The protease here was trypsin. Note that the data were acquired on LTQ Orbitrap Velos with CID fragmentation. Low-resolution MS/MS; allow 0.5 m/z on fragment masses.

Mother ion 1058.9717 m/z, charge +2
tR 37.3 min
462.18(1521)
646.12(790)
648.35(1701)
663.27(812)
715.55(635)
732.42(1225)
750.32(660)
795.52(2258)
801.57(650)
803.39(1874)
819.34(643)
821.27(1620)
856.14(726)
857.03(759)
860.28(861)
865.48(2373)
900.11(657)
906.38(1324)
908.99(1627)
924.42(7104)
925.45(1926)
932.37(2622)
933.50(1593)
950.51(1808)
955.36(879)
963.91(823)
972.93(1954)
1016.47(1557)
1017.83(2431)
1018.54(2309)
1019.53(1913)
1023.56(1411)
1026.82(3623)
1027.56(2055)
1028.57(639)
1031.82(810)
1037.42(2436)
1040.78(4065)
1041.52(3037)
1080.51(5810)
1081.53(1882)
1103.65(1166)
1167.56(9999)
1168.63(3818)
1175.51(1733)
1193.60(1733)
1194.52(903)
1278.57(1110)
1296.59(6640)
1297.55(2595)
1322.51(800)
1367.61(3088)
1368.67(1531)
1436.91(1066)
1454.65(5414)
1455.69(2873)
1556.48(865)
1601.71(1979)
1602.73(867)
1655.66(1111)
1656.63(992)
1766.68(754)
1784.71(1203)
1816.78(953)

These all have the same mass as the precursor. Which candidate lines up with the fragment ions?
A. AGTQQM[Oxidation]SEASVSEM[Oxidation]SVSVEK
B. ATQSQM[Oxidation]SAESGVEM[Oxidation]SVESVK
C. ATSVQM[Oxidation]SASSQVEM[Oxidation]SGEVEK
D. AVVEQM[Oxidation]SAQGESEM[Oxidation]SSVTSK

Option B: ATQSQM[Oxidation]SAESGVEM[Oxidation]SVESVK.

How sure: 99%
Matched peaks: 462.18 (y4), 646.12 (b6-NH3), 648.35 (y6), 663.27 (b6), 732.42 (b7-H2O), 750.32 (b7), 795.52 (y7), 801.57 (y15++), 803.39 (b8-H2O), 821.27 (b8), 865.48 (y16++), 900.11 (y17-H2O++), 906.38 (y8-H2O), 908.99 (y17++), 924.42 (y8), 925.45 (y8 iso1), 932.37 (b9-H2O), 933.50 (b9-H2O iso1), 950.51 (b9), 963.91 (y18-H2O++), 972.93 (y18++), 1023.56 (y9 or y19++), 1037.42 (b10), 1080.51 (y10), 1081.53 (y10 iso1), 1167.56 (y11), 1168.63 (y11 iso1), 1175.51 (b12-H2O), 1193.60 (b12), 1194.52 (b12 iso1), 1278.57 (y12-H2O), 1296.59 (y12), 1297.55 (y12 iso1), 1322.51 (b13), 1367.61 (y13), 1368.67 (y13 iso1), 1454.65 (y14), 1455.69 (y14 iso1), 1556.48 (b15), 1601.71 (y15), 1602.73 (y15 iso1), 1655.66 (b16), 1656.63 (b16 iso1), 1766.68 (b17-H2O), 1784.71 (b17), 1816.78 (y17)